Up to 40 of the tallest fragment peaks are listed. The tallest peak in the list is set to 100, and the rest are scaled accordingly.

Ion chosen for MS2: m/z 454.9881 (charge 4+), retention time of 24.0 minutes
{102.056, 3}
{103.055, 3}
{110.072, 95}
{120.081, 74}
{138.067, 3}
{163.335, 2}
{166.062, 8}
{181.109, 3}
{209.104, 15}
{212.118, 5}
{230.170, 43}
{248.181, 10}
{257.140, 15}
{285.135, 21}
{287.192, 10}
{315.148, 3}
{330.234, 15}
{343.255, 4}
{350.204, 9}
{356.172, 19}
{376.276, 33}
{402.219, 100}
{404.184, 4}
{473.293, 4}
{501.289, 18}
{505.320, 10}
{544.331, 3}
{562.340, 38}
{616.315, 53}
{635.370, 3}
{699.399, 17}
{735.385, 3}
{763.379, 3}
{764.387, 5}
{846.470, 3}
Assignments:
E immonium	102.056
H immonium	110.072
F immonium	120.081
AH-CO internal	181.109
AH internal	209.104
whole tag	230.170
HF-CO internal	257.140
HF internal	285.135
b1	287.192
y4 2+	350.204
FAH internal	356.172
y1	376.276
b2	402.219
a3	473.293
b3	501.289
y2	505.320
y3-H2O	544.331
y3	562.340
b4	616.315
y4	699.399
a5	735.385
b5	763.379
y5	846.470
Best match: (tmt)-GDVDFAHFHGEK(tmt)
Assignment confidence: 0.99
Modifications: a TMT 6/10/11-plex tag on the N-terminus and a TMT 6/10/11-plex tag on K12
Molecular formula: C77[13C]8H123N19[15N]2O23
Calculated mass: 1815.9310 Da
Matched intensity: 90%
Bonds covered: 10 of 11
Source protein: Uncharacterized protein LOC393348 (zgc:64106, A0A8M1PEE4)
Organism: Danio rerio
Residues whose order the peaks leave open: A6-H7

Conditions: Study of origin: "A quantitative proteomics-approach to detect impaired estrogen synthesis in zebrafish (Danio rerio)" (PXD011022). Organism(s): Danio rerio. Conditions of this sample: material: liver; time: 21 days exposure. Enzyme used for proteolysis: trypsin. Instrument = Q Exactive.